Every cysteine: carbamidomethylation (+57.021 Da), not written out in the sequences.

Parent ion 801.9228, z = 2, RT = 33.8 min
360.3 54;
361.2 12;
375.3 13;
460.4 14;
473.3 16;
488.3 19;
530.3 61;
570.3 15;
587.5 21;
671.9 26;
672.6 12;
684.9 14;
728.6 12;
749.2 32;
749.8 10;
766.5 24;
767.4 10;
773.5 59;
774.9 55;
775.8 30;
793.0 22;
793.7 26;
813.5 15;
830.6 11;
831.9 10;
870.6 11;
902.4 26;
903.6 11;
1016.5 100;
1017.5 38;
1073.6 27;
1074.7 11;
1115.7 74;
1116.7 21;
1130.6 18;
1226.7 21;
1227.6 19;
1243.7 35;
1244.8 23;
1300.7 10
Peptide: FLNIVNEGWGIGQR
Certainty: 0.99
Mods: none; Calculated monoisotopic mass: 1601.8314 Da; Share of listed intensity explained: 79%; Backbone bonds with an ion: 11 of 13; Protein match: Probable dual-specificity RNA methyltransferase RlmN (rlmN, A0AAC9QUB1); Residues: 170-183; Taxon: Eubacterium limosum; Order not fixed by the main ion series: G8-W9, Q13-R14
Fragment ions:
* 360.3 = y3
* 473.3 = y4
* 530.3 = y5
* 773.5 = y7
* 902.4 = y8
* 1016.5 = y9
* 1115.7 = y10
* 671.9 = y12^2
* 728.6 = y13^2
* 375.3 = b3
* 488.3 = b4
* 587.5 = b5
* 830.6 = b7
* 1073.6 = b9
* 1130.6 = b10
* 1243.7 = b11
* 1300.7 = b12
* 570.3 = b5-NH3
* 813.5 = b7-NH3
* 870.6 = b8-NH3
* 1226.7 = b11-NH3
* 460.4 = a4
* 793.0 = precursor-H2O^2
* 361.2 = y3 M+1
* 903.6 = y8 M+1
* 1017.5 = y9 M+1
* 1074.7 = b9 M+1
* 1116.7 = y10 M+1
* 1227.6 = b11-NH3 M+1
* 1244.8 = b11 M+1

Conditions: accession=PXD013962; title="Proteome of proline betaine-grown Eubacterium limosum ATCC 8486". Biological source: Eubacterium limosum. Conditions of this sample: strain: ATCC 8486; material: cells; medium: defined medium with 50 mM proline betaine; treatment: growth substrate proline betaine. The protease here was trypsin. The mass spectrometer was Orbitrap Fusion. Fragment m/z values are accurate only to about 0.5.